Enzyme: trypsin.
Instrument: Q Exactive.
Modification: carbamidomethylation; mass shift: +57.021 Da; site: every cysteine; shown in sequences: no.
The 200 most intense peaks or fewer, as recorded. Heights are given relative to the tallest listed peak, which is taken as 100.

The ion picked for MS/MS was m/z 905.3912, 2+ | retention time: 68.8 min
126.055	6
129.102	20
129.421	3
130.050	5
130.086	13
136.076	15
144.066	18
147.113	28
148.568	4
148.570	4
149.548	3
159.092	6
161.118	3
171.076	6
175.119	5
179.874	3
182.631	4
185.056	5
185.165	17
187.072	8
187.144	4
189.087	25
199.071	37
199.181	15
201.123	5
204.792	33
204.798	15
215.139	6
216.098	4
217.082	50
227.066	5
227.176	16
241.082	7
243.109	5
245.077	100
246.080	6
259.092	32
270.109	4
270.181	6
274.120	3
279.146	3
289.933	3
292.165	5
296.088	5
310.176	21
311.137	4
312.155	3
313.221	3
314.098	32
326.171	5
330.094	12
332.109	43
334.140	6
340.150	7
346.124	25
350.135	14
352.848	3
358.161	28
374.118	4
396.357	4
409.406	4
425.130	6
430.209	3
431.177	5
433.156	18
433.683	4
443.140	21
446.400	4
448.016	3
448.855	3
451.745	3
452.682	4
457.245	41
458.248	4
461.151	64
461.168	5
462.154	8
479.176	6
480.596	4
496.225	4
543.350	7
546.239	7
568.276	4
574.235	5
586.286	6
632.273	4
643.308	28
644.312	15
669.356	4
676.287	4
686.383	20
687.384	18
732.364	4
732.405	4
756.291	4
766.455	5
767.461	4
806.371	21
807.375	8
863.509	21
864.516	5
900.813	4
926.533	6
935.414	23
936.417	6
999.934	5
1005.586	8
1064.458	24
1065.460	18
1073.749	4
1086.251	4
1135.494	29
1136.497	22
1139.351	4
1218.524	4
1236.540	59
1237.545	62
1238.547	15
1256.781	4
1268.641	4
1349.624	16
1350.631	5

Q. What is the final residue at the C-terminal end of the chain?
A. Lysine, written K.

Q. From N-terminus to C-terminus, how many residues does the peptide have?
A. Residue count: 15.

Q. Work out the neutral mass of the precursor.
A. The m/z less the proton mass (1.00728), all multiplied by 2, is 1808.768 Da.

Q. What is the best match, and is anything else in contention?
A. N(deam)TDEITAEEYGEFYK (0.99)

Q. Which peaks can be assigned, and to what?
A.
y1-H2O 129.102
y1-NH3 130.086
immonium Y 136.076
y1 147.113
int GE 187.072
int IT-CO 187.144
a2 189.087
b2-H2O 199.071
int IT 215.139
b2 217.082
int DE-H2O 227.066
int EE-H2O 241.082
int DE 245.077
int DE M+1 246.080
int EE 259.092
y2-H2O 292.165
y2 310.176
int FY 311.137
b3-H2O 314.098
b3 332.109
int GEF 334.140
int DEI-H2O 340.150
int TDE 346.124
int EYG 350.135
int DEI 358.161
int TAEE 431.177
a4 433.156
b4-H2O 443.140
y3 457.245
y3 M+1 458.248
b4 461.151
b4 M+1 462.154
int EEYG 479.176
a5 546.239
y4-H2O 568.276
b5 574.235
y4 586.286
y5 643.308
y5 M+1 644.312
y6 806.371
y6 M+1 807.375
y7 935.414
y7 M+1 936.417
y8 1064.458
y8 M+1 1065.460
y9 1135.494
y9 M+1 1136.497
y10-H2O 1218.524
y10 1236.540
y10 M+1 1237.545
y10 M+2 1238.547
y11 1349.624
y11 M+1 1350.631